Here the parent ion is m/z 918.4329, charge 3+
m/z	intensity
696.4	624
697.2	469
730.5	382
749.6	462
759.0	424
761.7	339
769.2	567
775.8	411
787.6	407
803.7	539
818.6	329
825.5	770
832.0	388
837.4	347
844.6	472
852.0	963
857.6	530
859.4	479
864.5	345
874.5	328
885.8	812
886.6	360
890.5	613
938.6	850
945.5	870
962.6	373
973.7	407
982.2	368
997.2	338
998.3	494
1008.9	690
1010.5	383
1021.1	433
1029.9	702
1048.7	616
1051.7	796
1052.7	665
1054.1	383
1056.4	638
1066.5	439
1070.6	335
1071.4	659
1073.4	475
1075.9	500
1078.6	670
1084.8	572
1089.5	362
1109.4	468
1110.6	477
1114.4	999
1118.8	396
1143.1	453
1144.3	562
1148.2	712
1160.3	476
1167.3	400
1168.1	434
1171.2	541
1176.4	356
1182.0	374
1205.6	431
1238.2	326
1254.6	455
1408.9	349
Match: IGREYGVDYYELN[+0.9840]EIIEEFSSAR
Probability correct: 85%
PTMs: deamidation on N13; Formula: C123H181N29O43; Monoisotopic mass: 2752.2868 Da; Mass error: -3.6 ppm; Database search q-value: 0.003; Species: Mesomycoplasma hyopneumoniae; Precursor neutral mass: 2752.277 Da; Order taken from the database: I1-D8, Y9-N13, E18-S21, A22-R23
Assigned peaks: y(6) (696.4) | b(13)²⁺ (787.6) | y(7) (825.5) | b(14)²⁺ (852.0) | b(8) (890.5) | y(8) (938.6) | b(17)²⁺ (1029.9) | y(9) (1051.7) | y(9)+i (1052.7) | b(21)²⁺ (1254.6)

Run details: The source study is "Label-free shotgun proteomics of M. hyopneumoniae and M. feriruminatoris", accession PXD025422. The study covers Mesomycoplasma hyopneumoniae 232 and Mycoplasma feriruminatoris. Sample details: strain: 232; material: cells; medium: Hayflick medium without glucose with 0.5% sodium pyruvate; time: 48 h growth. Proteins were proteolysed with trypsin. The peptide ions were fragmented by CID; the mass spectrometer was LTQ Orbitrap Velos. Low-resolution MS/MS; allow 0.5 m/z on fragment masses.